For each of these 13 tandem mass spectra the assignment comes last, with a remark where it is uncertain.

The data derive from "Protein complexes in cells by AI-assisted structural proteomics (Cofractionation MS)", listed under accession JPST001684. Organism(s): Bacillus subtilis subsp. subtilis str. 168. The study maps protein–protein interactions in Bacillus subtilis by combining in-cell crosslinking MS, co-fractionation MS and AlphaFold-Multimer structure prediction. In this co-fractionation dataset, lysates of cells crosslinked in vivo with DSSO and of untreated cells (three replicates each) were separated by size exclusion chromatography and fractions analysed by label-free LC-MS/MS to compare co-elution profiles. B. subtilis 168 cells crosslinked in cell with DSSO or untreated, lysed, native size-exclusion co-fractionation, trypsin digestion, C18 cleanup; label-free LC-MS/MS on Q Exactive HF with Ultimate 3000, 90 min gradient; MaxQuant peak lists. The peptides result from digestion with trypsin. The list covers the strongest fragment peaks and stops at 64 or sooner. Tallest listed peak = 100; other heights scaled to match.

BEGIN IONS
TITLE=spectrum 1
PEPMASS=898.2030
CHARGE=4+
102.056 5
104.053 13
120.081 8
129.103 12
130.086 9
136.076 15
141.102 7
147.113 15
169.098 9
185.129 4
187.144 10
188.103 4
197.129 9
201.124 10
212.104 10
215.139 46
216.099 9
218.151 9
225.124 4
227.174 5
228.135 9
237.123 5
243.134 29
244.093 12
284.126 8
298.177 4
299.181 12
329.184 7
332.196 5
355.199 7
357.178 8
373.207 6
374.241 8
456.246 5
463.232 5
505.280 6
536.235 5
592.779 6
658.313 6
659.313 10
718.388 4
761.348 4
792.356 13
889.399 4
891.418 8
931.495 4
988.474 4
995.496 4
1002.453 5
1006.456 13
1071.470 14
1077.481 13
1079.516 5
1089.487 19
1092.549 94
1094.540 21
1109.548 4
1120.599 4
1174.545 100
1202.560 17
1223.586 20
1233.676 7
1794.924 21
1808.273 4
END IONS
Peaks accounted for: 147.113 -> y(1) +K; 218.151 -> y(2) +A; 374.241 -> y(4) +GV; 505.280 -> y(5) +M; 718.388 -> y(7) +NV; 995.496 -> y(9) +NY; 1092.549 -> y(10) +P; 299.181 -> b(3) +AAR; 658.313 -> b(6) +PMM; 1002.453 -> b(10); 1089.487 -> b(11) +S; 1202.560 -> b(12) +I; 129.103 -> y(1)-H2O; 130.086 -> y(1)-NH3; 201.124 -> y(2)-NH3; 1071.470 -> b(11)-H2O; 536.235 -> b(11)-H2O^2; 592.779 -> b(12)-H2O^2; 228.135 -> internal LGG; 244.093 -> internal EGG; 357.178 -> internal LGGE; 102.056 -> Imm-E; 104.053 -> Imm-M; 136.076 -> Imm-Y; 659.313 -> b(6) isotope
Peptide matches:
1) AARPMMTEGGSIVTLTYLGGELVM(ox)PNYNVMGVAK picked at isotope +3 90%

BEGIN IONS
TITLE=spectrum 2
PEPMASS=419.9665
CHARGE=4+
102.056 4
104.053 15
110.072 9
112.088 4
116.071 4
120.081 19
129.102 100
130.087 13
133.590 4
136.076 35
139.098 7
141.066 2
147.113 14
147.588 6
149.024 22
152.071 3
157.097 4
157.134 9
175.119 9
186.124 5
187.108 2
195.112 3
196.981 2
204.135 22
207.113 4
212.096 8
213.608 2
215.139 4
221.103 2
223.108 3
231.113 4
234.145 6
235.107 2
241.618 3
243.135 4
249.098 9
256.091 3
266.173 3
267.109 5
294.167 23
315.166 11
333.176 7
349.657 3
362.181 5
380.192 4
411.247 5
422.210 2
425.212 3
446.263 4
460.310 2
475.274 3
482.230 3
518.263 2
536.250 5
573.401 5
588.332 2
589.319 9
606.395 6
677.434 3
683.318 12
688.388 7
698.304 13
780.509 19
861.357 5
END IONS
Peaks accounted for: 147.113 -> y(1) +K; 204.135 -> y(2) +G; 333.176 -> y(3) +E; 446.263 -> y(4) +I; 589.319 -> y(5) +E(me); 688.388 -> y(6) +V; 294.167 -> b(2) +RH; 147.588 -> b(2)^2; 425.212 -> b(3) +M; 482.230 -> b(4) +G; 241.618 -> b(4)^2; 698.304 -> b(6) +TD; 349.657 -> b(6)^2; 129.102 -> y(1)-H2O; 130.087 -> y(1)-NH3; 186.124 -> y(2)-H2O; 187.108 -> y(2)-NH3; 315.166 -> y(3)-H2O; 536.250 -> b(9)-NH3^2; 266.173 -> a(2); 102.056 -> Imm-E; 104.053 -> Imm-M; 110.072 -> Imm-H; 112.088 -> Imm-R-NH3; 136.076 -> Imm-Y
Peptide matches:
1) RHMGTDYKVE(me)IEGK 90%
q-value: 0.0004

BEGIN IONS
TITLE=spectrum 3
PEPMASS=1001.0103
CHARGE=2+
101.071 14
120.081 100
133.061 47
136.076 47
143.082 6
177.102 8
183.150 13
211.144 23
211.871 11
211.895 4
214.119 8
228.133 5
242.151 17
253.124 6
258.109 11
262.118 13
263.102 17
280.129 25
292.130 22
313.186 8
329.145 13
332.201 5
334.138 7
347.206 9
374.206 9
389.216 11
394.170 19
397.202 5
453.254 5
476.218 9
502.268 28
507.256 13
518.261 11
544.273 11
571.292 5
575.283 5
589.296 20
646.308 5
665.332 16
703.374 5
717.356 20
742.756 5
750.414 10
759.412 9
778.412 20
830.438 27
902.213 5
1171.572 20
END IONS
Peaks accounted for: 133.061 -> y(1) +N; 280.129 -> y(2) +F; 394.170 -> y(4) +GG; 507.256 -> y(5) +L; 1171.572 -> y(10); 143.082 -> b(2) +AA; 214.119 -> b(3) +A; 329.145 -> b(4) +D; 476.218 -> b(5) +F; 589.296 -> b(6) +L; 717.356 -> b(7) +Q; 830.438 -> b(8) +I; 262.118 -> y(2)-H2O; 263.102 -> y(2)-NH3; 571.292 -> b(6)-H2O; 183.150 -> internal IP-CO; 211.144 -> internal IP; 228.133 -> internal LGG; 242.151 -> internal LQ; 258.109 -> internal AAD; 292.130 -> internal YQ; 334.138 -> internal ADF; 374.206 -> internal PLY; 389.216 -> internal FLQ; 502.268 -> internal PLYQ; 665.332 -> internal PLYQY; 778.412 -> internal PLYQYL; 101.071 -> Imm-Q; 120.081 -> Imm-F; 136.076 -> Imm-Y
Peptide matches:
1) AAADFLQIPLYQYLGGFN 99%
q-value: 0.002; Specificity: one end was not made by the enzyme

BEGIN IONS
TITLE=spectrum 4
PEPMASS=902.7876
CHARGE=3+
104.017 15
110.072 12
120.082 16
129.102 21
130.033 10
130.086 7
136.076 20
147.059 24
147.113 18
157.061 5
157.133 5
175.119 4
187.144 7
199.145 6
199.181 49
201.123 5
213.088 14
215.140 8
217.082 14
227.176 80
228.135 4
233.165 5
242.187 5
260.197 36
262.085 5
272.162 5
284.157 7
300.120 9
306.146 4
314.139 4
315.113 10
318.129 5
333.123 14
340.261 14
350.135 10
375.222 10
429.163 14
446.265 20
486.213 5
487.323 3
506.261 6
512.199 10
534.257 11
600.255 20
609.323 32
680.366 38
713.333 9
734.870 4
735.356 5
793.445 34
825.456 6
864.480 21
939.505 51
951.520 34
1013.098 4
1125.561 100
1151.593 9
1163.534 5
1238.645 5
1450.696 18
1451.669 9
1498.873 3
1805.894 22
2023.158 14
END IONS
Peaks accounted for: 147.113 -> y(1) +K; 260.197 -> y(2) +L; 375.222 -> y(3) +D; 446.265 -> y(4) +A; 609.323 -> y(5) +Y; 680.366 -> y(6) +A; 793.445 -> y(7) +I; 864.480 -> y(8) +A; 951.520 -> y(9) +S; 1125.561 -> y(10) +C[+71.0371]; 1238.645 -> y(11) +I; 227.176 -> b(2) +IL; 340.261 -> b(3) +I; 487.323 -> b(4) +F; 825.456 -> b(7) +GH[+15.9949]Q; 939.505 -> b(8) +N; 1151.593 -> b(10) +PD; 734.870 -> b(13)^2 +TDT; 129.102 -> y(1)-H2O; 130.086 -> y(1)-NH3; 242.187 -> y(2)-H2O; 1450.696 -> b(13)-H2O; 1451.669 -> b(13)-NH3; 199.181 -> a(2); 187.144 -> internal TI-CO; 213.088 -> internal PD; 215.140 -> internal TI; 217.082 -> internal DT; 262.085 -> internal C[+71.0371]S; 272.162 -> internal SAI; 300.120 -> internal TDT-H2O; 306.146 -> internal AYA; 315.113 -> internal C[+71.0371]SA-H2O; 318.129 -> internal TDT; 333.123 -> internal C[+71.0371]SA; 350.135 -> internal YAD; 429.163 -> internal PDTD; 486.213 -> internal FGH[+15.9949]Q; 110.072 -> Imm-H; 120.082 -> Imm-F; 136.076 -> Imm-Y
Peptide matches:
1) ILIFGH[+15.9949]QNPDTDTIC[+71.0371]SAIAYADLK 35%
2) something else 65%

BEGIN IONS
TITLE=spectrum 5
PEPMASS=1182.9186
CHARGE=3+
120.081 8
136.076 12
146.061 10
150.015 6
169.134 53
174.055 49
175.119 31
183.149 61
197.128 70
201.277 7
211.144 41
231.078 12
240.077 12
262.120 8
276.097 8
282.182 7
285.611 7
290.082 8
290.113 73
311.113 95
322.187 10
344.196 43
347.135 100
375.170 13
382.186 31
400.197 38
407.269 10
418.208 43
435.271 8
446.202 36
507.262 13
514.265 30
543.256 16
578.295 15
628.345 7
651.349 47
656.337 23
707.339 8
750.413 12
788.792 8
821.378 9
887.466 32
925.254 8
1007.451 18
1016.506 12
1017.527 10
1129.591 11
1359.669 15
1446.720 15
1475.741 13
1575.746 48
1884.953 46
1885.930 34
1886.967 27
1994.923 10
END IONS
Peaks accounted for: 175.119 -> y(1) +R; 322.187 -> y(2) +F; 435.271 -> y(3) +L; 651.349 -> y(5) +SE; 750.413 -> y(6) +V; 887.466 -> y(7) +H; 1016.506 -> y(8) +E; 1129.591 -> y(9) +I; 1359.669 -> y(11) +ET; 1575.746 -> y(13) +TD; 1884.953 -> y(16) +PVI; 290.113 -> b(2) +AW(diox); 347.135 -> b(3) +G; 446.202 -> b(4) +V; 543.256 -> b(5) +P; 656.337 -> b(6) +I; 262.120 -> a(2); 418.208 -> a(4); 628.345 -> a(6); 344.196 -> internal PVF; 507.262 -> internal PVFY; 578.295 -> internal PVFYA; 707.339 -> internal PVFYAE; 120.081 -> Imm-F; 136.076 -> Imm-Y
Peptide matches:
1) AW(diox)GVPIPVFYAENGEPVITDETIEHVSELFR 85%
2) something else 15%
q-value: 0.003

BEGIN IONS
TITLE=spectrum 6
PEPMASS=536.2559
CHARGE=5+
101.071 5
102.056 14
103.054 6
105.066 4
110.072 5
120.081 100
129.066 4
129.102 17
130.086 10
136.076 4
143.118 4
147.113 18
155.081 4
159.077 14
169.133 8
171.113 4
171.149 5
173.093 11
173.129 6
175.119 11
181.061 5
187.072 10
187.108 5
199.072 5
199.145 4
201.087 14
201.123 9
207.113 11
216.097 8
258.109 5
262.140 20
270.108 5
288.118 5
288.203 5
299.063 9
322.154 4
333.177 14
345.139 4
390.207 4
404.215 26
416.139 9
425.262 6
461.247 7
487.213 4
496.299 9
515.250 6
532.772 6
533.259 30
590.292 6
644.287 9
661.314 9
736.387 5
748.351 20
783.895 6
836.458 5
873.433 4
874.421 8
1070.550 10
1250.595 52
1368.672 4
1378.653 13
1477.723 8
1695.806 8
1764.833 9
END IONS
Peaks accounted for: 147.113 -> y(1) +K; 262.140 -> y(2) +D; 333.177 -> y(3) +A; 404.215 -> y(4) +A; 533.259 -> y(5) +E; 661.314 -> y(6) +Q; 748.351 -> y(7) +S; 187.072 -> b(2) +DA; 416.139 -> b(4) +ND; 783.895 -> b(14)^2; 1695.806 -> b(15) +E; 129.102 -> y(1)-H2O; 130.086 -> y(1)-NH3; 515.250 -> y(5)-H2O; 644.287 -> y(6)-NH3; 322.154 -> y(6)-H2O^2; 1378.653 -> b(12)-H2O; 1477.723 -> b(13)-H2O; 1764.833 -> b(16)-H2O; 159.077 -> a(2); 143.118 -> internal VA-CO; 171.113 -> internal VA; 173.093 -> internal AE-CO; 173.129 -> internal TV-CO; 201.087 -> internal AE; 201.123 -> internal TV; 216.097 -> internal SQ; 258.109 -> internal QE; 270.108 -> internal AES-H2O; 288.118 -> internal AES; 345.139 -> internal SQE; 101.071 -> Imm-Q; 102.056 -> Imm-E; 110.072 -> Imm-H; 120.081 -> Imm-F
Peptide matches:
1) DANDVC[+71.0371]AHIR[+0.9840]KTVAESFSQEAADK 20%
2) DAN[+0.9840]DVC[+71.0371]AHIRKTVAESFSQEAADK 15%
3) something else 65%
The site of the modification is ambiguous.

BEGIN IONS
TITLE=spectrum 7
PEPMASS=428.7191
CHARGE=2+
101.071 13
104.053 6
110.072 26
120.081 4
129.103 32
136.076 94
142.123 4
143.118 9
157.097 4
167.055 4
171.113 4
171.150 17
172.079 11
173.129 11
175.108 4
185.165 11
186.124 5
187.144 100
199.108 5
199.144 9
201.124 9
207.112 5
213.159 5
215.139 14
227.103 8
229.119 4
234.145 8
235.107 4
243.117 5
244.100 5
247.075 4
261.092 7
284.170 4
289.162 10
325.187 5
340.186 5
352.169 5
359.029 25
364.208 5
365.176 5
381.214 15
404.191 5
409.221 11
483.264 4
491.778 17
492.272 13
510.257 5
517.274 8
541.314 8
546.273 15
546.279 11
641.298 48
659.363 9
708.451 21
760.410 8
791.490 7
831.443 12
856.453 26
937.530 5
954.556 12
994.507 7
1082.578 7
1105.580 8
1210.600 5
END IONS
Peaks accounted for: 234.145 -> y(2) +SK; 381.214 -> y(3) +F; 510.257 -> y(4) +E; 641.298 -> y(5) +M; 215.139 -> b(2) +TI; 129.103 -> y(1)-H2O; 187.144 -> a(2); 104.053 -> Imm-M; 120.081 -> Imm-F
Peptide matches:
1) TIMEFSK picked at isotope +1 65%
2) something else 35%

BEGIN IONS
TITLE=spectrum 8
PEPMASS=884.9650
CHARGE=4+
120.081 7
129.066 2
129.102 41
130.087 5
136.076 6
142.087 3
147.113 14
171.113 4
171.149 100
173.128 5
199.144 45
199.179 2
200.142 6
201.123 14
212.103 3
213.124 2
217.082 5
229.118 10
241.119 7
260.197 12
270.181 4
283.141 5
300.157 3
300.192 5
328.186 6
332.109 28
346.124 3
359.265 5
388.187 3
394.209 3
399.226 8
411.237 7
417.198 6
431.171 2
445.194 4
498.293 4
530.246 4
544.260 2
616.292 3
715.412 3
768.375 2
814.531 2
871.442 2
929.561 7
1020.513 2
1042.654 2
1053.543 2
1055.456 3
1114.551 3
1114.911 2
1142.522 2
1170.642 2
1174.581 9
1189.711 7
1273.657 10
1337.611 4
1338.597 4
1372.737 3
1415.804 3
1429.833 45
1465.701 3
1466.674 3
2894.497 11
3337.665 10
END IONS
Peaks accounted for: 147.113 -> y(1) +K; 260.197 -> y(2) +L; 359.265 -> y(3) +V; 814.531 -> y(8); 929.561 -> y(9) +D; 1042.654 -> y(10) +I; 1189.711 -> y(11) +F; 1429.833 -> y(13) +PE(me); 715.412 -> y(13)^2; 2894.497 -> y(26); 199.144 -> b(2) +VV; 300.192 -> b(3) +T; 530.246 -> b(5) +DD; 1174.581 -> b(21)^2; 129.102 -> y(1)-H2O; 130.087 -> y(1)-NH3; 171.149 -> a(2); 129.066 -> internal GA; 171.113 -> internal IG; 173.128 -> internal VT-CO; 201.123 -> internal VT; 212.103 -> internal PN; 213.124 -> internal PE(me)-CO; 217.082 -> internal TD; 229.118 -> internal DI; 241.119 -> internal PE(me); 283.141 -> internal PNA; 300.157 -> internal IDA; 332.109 -> internal TDD; 388.187 -> internal PE(me)F; 411.237 -> internal PNAK; 445.194 -> internal TDDI; 120.081 -> Imm-F; 136.076 -> Imm-Y
Peptide matches:
1) VVTDDIGASYYRPEMPNAKPE(me)FIDALATVVLK 35%
2) something else 65%

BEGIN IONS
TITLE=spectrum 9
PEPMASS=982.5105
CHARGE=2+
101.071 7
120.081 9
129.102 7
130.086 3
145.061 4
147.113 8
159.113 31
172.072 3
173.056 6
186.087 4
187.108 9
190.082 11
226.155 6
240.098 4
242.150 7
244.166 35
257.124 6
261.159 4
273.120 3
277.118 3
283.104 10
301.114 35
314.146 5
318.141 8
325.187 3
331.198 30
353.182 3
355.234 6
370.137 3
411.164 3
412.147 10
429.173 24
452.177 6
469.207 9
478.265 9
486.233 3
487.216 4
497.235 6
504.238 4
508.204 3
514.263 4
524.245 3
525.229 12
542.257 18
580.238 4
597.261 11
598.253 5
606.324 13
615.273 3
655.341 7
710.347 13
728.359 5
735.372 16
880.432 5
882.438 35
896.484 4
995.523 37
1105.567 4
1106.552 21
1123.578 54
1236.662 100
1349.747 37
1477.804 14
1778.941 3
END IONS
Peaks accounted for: 147.113 -> y(1) +K; 244.166 -> y(2) +P; 331.198 -> y(3) +S; 478.265 -> y(4) +F; 606.324 -> y(5) +Q; 735.372 -> y(6) +E; 882.438 -> y(7) +F; 995.523 -> y(8) +L; 1123.578 -> y(9) +Q; 1236.662 -> y(10) +I; 1349.747 -> y(11) +I; 1477.804 -> y(12) +Q; 187.108 -> b(2) +SV; 487.216 -> b(5) +N(deam)GQ; 615.273 -> b(6) +Q; 728.359 -> b(7) +I; 129.102 -> y(1)-H2O; 130.086 -> y(1)-NH3; 226.155 -> y(2)-H2O; 1105.567 -> y(9)-H2O; 1106.552 -> y(9)-NH3; 469.207 -> b(5)-H2O; 597.261 -> b(6)-H2O; 598.253 -> b(6)-NH3; 710.347 -> b(7)-H2O; 159.113 -> a(2); 145.061 -> internal N(deam)G-CO; 173.056 -> internal N(deam)G; 186.087 -> internal GQ; 242.150 -> internal QI; 257.124 -> internal QQ; 261.159 -> internal LF; 277.118 -> internal FE; 301.114 -> internal N(deam)GQ; 314.146 -> internal GQQ; 355.234 -> internal QII; 429.173 -> internal N(deam)GQQ; 101.071 -> Imm-Q; 120.081 -> Imm-F
Peptide matches:
1) SVN(deam)GQQIIQLFEQFSPK 95%

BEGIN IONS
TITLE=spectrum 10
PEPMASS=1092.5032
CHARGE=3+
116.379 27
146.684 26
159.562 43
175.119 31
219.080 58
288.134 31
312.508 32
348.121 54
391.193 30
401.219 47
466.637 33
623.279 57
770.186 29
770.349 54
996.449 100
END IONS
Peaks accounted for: 175.119 -> y(1) +R; 391.193 -> y(3) +SE; 623.279 -> y(5) +TM; 770.349 -> y(6) +F; 996.449 -> y(8) +PE; 219.080 -> b(2) +M[+15.9949]A; 348.121 -> b(3) +E; 401.219 -> internal LC[+71.0371]L
Peptide matches:
1) M[+15.9949]AEIGKEGVLC[+71.0371]LLSDSTNSENPEFTMSER picked at isotope +1 85%
2) something else 15%

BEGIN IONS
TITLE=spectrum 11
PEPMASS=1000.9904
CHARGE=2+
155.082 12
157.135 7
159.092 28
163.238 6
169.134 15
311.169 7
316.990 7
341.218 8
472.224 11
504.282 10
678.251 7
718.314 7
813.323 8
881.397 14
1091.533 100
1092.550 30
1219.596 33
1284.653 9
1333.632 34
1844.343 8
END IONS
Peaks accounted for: 881.397 -> y(7); 1091.533 -> y(9) +PI; 1219.596 -> y(10) +Q; 1333.632 -> y(11) +N; 155.082 -> internal GP; 311.169 -> internal PVN; 159.092 -> Imm-W
Peptide matches:
1) IDWGPVNQPISE(me)EAFER 10%
2) IDWGPVNQPISEE(me)AFER 10%
3) IDWGPVNQPISEEAFE(me)R 10%
4) something else 70%
The site of the modification is ambiguous.

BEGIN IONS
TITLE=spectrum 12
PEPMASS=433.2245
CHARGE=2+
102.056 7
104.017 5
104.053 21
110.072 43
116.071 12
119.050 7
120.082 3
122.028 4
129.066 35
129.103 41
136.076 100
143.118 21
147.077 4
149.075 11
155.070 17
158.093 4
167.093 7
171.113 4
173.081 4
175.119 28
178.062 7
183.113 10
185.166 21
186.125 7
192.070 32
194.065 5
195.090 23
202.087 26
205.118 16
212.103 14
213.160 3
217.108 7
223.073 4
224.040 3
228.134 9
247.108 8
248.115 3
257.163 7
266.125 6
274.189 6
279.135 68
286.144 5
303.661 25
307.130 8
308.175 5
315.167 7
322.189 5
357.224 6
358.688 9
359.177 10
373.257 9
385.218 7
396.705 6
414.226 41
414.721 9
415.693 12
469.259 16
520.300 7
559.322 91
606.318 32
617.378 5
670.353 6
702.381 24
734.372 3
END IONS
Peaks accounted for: 175.119 -> y(1) +R; 274.189 -> y(2) +V; 373.257 -> y(3) +V; 559.322 -> y(5) +GE; 702.381 -> y(6) +E(me); 307.130 -> b(2) +YE(me); 158.093 -> y(1)-NH3; 257.163 -> y(2)-NH3; 279.135 -> a(2); 102.056 -> Imm-E; 136.076 -> Imm-Y
Peptide matches:
1) YE(me)GEVVR 90%
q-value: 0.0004

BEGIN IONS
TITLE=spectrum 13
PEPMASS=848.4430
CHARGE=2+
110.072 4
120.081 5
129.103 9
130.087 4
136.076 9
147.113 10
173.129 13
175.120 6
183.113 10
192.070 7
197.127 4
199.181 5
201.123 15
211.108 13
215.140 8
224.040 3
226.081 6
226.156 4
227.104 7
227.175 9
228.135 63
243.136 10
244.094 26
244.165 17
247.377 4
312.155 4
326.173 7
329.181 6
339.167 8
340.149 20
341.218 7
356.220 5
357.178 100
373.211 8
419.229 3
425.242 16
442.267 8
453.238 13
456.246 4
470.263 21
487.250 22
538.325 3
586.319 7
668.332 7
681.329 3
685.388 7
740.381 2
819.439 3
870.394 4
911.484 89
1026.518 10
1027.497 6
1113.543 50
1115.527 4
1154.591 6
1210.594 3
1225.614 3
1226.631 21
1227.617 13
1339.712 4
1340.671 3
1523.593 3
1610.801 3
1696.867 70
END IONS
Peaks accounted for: no ion series assigned
Peptide matches: unassigned